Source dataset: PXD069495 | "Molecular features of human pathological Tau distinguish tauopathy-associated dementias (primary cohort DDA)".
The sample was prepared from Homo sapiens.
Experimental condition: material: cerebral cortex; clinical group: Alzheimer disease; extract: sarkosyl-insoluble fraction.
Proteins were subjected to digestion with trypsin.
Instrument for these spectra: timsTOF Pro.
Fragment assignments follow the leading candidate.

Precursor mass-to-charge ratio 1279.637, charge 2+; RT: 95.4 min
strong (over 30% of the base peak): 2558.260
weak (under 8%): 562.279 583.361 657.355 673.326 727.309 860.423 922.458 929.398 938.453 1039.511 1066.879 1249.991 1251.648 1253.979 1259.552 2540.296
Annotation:
m/z 727.309: y6
m/z 1039.511: b9
m/z 2558.260: parent
Suggested sequence: STVLSLDWHPNNVLLAAGSC[Propionamide]DFK, 60%